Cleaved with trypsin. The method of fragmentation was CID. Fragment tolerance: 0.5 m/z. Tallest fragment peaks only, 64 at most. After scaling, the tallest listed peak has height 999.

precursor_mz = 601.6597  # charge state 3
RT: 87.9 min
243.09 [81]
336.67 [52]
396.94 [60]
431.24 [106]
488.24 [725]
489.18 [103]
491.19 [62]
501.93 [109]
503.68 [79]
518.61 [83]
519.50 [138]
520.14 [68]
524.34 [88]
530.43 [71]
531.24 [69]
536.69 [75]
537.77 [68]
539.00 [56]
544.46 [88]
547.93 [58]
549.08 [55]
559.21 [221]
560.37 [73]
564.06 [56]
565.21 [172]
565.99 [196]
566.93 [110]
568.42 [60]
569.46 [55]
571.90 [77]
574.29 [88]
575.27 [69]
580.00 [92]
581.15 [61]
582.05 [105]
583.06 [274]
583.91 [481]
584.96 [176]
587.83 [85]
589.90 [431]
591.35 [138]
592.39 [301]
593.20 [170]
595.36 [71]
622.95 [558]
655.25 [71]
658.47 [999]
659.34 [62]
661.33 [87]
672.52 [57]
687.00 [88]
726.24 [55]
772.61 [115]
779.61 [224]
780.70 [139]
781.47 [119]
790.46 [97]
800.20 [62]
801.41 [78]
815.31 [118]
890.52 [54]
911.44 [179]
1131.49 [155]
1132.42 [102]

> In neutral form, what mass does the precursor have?
Computed: 1801.957 Da. Method: (m/z − 1.00728) × 3.

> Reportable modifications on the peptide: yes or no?
No modification to report.

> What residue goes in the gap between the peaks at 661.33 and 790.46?
The separation is 129.13, consistent with glutamate (E) at residue mass 129.04.

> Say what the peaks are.
431.24 = y4 | 488.24 = y5 +G | 559.21 = y6 +A | 672.52 = y7 +L | 336.67 = y7²⁺ | 801.41 = y8 +E | 571.90 = y11²⁺ +EVL | 243.09 = b2 +LE | 661.33 = b6 | 790.46 = b7 +E | 501.93 = b9²⁺ +VL | 1131.49 = b10 +E | 622.95 = b11²⁺ +L | 658.47 = b12²⁺ +A | 687.00 = b13²⁺ +G | 779.61 = b15²⁺ +NA | 815.31 = b16²⁺ +A | 655.25 = y7-NH3 | 489.18 = y5+i | 560.37 = y6+i | 1132.42 = b10+i

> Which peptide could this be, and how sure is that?
LEYLAAEVLELAGNAAR
How sure: 0.99